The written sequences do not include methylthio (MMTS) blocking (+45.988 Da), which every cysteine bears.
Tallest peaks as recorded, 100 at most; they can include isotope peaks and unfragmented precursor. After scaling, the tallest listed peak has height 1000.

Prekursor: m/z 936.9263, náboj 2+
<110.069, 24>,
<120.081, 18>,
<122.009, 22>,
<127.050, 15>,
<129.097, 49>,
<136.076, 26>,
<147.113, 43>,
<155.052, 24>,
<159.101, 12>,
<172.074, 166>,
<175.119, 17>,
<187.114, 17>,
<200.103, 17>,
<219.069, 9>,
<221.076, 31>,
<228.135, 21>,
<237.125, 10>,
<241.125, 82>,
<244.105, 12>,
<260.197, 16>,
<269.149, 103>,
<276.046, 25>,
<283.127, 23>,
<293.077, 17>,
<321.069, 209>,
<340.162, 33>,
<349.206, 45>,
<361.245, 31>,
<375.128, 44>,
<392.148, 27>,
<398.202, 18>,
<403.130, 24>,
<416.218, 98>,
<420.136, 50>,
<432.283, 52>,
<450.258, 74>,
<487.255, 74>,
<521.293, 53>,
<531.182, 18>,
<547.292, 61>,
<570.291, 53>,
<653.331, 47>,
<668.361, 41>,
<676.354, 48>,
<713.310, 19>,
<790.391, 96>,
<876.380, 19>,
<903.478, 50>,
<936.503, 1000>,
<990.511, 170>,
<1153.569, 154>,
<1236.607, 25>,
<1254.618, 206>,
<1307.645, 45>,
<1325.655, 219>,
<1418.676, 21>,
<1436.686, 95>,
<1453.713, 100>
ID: GNCVQATYSLNEDATIK [0.99]
Molecular formula: C77H125N21O29S2 | Observed mass: 1871.838 Da
Ions assigned: Y immonium 136.076 | y1+ 147.113 | b2+ 172.074 | int. QA 200.103 | int. VQ 228.135 | y2+ 260.197 | a3+ 293.077 | b3+ 321.069 | y3+ 361.245 | b4+ 420.136 | y4+ 432.283 | y9-NH3++ 487.255 | y6+ 676.354 | y7+ 790.391 | y8+ 903.478 | y9+ 990.511 | y10+ 1153.569 | y11-H2O+ 1236.607 | y11+ 1254.618 | y12-H2O+ 1307.645 | y12+ 1325.655 | y13-NH3+ 1436.686 | y13+ 1453.713

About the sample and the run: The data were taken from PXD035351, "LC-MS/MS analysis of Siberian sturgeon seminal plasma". In terms of species, the sample is from Acipenser baerii. Seminal plasma by double centrifugation, 3 kDa concentration; TCEP reduction, MMTS alkylation, trypsin digestion, HLB desalting; Evosep One with C18 column, Orbitrap Exploris 480 DDA HCD, four MS1 ranges (350-600, 600-800, 800-1400, 350-1400 m/z). Recorded for this sample: material: seminal plasma; treatment: LH-RH injection. Proteins were digested with trypsin. The peptides were measured on Orbitrap Exploris 480.